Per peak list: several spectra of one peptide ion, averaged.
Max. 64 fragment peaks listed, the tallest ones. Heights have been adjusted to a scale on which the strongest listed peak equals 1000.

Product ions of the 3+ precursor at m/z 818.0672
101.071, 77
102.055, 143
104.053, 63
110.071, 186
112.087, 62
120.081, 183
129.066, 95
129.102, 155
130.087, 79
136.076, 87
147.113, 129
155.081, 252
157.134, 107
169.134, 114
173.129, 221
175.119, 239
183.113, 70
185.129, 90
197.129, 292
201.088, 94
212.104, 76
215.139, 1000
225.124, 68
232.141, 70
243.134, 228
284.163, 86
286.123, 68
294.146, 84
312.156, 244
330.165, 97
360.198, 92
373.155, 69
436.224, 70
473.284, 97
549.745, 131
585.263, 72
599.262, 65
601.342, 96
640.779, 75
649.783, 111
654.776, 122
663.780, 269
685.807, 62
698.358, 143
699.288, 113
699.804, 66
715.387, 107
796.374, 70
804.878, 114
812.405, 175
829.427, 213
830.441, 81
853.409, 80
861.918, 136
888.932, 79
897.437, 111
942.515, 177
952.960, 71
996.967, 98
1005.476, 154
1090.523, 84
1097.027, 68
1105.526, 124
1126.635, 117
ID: EISLSEAPNFAEAIINNQIQGR + a potassium ion in place of a proton (+37.956 Da) (site open) (99%)
From protein: Probable acrylyl-CoA reductase AcuI (acuI, P26646)
Residues: 297-318
Species: Escherichia coli
Fragment ions:
101.071  immonium Q
102.055  a1
112.087  immonium R-NH3
120.081  immonium F
157.134  internal-AI-CO
175.119  y1
185.129  internal-AI
201.088  internal-EA
212.104  internal-PN
215.139  a2
225.124  b2-H2O
232.141  y2
243.134  b2
312.156  b3-H2O
330.165  b3
360.198  y3
473.284  y4
601.342  y5
698.358  y6-NH3
715.387  y6
804.878  y14-NH3++
829.427  y7
830.441  y7 isotope
853.409  y15-NH3++
861.918  y15++
888.932  y16-NH3++
897.437  y16++
942.515  y8
952.960  y17-H2O++
996.967  y18-NH3++
1005.476  y18++
1097.027  y20-NH3++
1105.526  y20++
1126.635  y10

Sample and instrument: Origin (species): Escherichia coli. MS/MS fragmentation: HCD.